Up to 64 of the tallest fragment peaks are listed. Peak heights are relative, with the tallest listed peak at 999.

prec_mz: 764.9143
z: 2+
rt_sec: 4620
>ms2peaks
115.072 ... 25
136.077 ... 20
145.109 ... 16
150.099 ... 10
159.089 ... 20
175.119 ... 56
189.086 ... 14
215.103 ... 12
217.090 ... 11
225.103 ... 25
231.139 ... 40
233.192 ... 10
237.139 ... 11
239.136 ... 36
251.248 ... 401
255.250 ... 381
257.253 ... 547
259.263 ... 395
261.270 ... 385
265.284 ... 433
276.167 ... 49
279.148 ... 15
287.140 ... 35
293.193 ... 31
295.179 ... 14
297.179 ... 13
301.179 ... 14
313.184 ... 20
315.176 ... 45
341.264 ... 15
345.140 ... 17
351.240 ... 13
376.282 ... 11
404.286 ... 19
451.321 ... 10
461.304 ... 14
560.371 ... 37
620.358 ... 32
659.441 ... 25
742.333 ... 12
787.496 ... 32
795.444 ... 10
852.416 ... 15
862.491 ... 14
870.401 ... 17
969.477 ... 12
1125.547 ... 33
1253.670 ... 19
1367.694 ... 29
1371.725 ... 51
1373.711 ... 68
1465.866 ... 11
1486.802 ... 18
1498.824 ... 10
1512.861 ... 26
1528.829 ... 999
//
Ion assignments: y1 +R (175.12); y2 +T (276.17); y6 (742.33); y7 +Q (870.40); y8 +V (969.48); y10 +GV (1125.55); b1 +[+304.2071]-V (404.29); b2 +G (461.30); b3 +V (560.37); b4 +V (659.44); b5 +Q (787.50); b9 (1253.67); a1 (376.28); parent (1528.83); immonium Y (136.08)
ID: [+304.2071]-VGVVQYSTDTR
Probability correct: 90%
Competing matches: nothing close
Mods: a TMTpro tag on the N-terminus
Monoisotopic mass: 1527.8218 Da
Matched intensity: 29%
Bonds covered: 7 of 10
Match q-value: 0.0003
Order not shown by the fragments: Y6-D9

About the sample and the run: Sample source (organism): Cricetulus griseus. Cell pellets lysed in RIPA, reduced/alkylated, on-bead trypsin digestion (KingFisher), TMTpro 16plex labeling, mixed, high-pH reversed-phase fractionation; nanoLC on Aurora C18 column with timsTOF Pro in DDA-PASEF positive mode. Experimental condition: run type: fraction series; strain: CHO-K1 GS; material: cells; extract: tryptic peptides, high pH reversed-phase fraction; fraction: fraction 2. Proteins were proteolysed with trypsin. MS used: timsTOF Pro.